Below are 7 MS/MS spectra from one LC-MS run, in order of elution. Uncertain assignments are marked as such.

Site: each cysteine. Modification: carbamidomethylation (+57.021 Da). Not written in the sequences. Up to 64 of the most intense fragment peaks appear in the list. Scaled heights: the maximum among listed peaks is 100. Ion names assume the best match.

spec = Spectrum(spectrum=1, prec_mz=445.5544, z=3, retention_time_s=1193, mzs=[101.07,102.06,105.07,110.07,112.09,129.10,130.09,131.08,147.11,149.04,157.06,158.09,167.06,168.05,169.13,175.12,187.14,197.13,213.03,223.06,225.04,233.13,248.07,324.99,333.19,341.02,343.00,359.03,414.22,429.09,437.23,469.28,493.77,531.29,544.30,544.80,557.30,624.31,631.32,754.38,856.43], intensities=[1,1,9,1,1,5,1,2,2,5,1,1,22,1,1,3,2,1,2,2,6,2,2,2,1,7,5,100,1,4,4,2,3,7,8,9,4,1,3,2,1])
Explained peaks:
112.09 → Imm-R-NH3
158.09 → y1-NH3
175.12 → y1
248.07 → b2
333.19 → y3
437.23 → y8^2
493.77 → y9^2
531.29 → y5
544.30 → y10^2
544.80 → y10^2 isotope
624.31 → y11^2
856.43 → y8-NH3
Rank 1: SCTLARDPTTGR (90%)

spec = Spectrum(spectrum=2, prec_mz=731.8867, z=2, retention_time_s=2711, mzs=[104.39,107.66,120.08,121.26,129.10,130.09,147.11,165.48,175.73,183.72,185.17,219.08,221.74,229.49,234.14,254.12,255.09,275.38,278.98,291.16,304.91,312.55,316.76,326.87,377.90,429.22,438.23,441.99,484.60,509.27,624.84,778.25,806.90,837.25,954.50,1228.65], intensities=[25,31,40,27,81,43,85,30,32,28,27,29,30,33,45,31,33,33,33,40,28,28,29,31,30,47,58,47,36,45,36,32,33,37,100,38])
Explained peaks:
120.08 → Imm-F
129.10 → y1-H2O
130.09 → y1-NH3
147.11 → y1
234.14 → y2
291.16 → y3
429.22 → b4
438.23 → y4
509.27 → y5
954.50 → b9
Rank 1: TGNRVPITDAFGSK (90%)

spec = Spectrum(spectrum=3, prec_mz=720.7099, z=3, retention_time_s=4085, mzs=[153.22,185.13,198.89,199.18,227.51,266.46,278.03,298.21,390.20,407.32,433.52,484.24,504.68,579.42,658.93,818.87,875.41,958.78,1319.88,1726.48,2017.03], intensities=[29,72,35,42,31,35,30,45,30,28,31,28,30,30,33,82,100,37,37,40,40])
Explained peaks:
185.13 → b2
298.21 → b3
390.20 → y3
818.87 → y15^2
875.41 → y16^2
Rank 1: ALLLLAQGSRDESTTVDNEK (90%)

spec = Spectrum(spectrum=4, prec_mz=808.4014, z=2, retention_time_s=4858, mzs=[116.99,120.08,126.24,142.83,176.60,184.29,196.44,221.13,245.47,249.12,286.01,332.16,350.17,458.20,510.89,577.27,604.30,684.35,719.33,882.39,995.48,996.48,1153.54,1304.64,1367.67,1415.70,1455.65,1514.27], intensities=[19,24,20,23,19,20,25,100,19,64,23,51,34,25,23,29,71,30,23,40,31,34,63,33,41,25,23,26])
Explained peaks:
120.08 → Imm-F
221.13 → a2
249.12 → b2
332.16 → b3-H2O
350.17 → b3
458.20 → int. DARD
577.27 → y10^2
604.30 → y5
719.33 → y6
882.39 → y7
995.48 → y8
996.48 → y8 isotope
1153.54 → y10
1367.67 → y12
Rank 1: TFTLGTLYDARDDK (99%)

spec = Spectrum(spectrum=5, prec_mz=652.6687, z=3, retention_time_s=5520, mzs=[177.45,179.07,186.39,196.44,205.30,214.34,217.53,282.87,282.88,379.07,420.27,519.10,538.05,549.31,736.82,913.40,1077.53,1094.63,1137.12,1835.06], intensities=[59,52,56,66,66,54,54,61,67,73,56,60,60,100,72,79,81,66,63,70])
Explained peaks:
549.31 → b5
913.40 → y7
Rank 1: LHAVQPIGNICFCTGIR (60%); else something unlisted (40%)

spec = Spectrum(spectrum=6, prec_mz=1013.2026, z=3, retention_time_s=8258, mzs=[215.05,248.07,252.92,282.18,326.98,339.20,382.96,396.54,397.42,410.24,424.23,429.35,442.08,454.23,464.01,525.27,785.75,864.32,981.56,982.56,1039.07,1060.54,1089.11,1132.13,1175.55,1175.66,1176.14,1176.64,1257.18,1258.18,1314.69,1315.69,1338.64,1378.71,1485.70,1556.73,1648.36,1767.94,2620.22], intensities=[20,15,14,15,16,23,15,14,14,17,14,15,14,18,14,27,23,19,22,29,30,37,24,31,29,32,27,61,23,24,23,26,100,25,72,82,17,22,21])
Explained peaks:
282.18 → b3
339.20 → int. PLQ
410.24 → b4
454.23 → int. PLQD
525.27 → b5
981.56 → y19^2
1039.07 → y20^2
1132.13 → y22^2
1175.66 → y23^2
1257.18 → y24^2
1314.69 → y25^2
1378.71 → y26^2
Rank 1: APLQDYSSVDSGLGEEVVILRVPGLPGNR (90%)

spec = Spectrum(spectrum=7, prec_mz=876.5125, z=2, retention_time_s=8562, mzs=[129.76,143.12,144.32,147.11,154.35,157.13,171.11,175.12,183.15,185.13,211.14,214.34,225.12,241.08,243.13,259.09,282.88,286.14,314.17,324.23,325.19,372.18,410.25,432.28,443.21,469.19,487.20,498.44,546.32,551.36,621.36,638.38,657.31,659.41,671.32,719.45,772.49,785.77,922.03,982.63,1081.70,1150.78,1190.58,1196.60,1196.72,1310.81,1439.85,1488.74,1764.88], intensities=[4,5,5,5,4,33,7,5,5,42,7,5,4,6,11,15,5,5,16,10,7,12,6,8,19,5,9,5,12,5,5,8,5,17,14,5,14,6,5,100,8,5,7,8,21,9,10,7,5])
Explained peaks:
147.11 → y1
157.13 → a2
183.15 → int. PI-CO
185.13 → b2
211.14 → int. PI
225.12 → int. LE-H2O
241.08 → int. EE-H2O
243.13 → int. LE
259.09 → int. EE
314.17 → b3
324.23 → int. PIL
372.18 → int. LEE
432.28 → y4
443.21 → b4
487.20 → int. EELD
546.32 → y5
551.36 → int. PILLN
638.38 → int. PILLNS
659.41 → y6
671.32 → b6
772.49 → y7
982.63 → y9
1081.70 → y10
1196.72 → y11
Rank 1: ALEELDVPILLNSVVK (99%)

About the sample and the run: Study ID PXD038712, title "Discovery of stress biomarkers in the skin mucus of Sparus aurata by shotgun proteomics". The biological material was derived from Sparus aurata. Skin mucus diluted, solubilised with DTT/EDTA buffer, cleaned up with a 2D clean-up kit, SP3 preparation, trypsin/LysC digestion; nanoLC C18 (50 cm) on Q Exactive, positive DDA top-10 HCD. Conditions of this sample: material: skin mucus; treatment: hypoxia. Digestion: trypsin. Run on Q Exactive.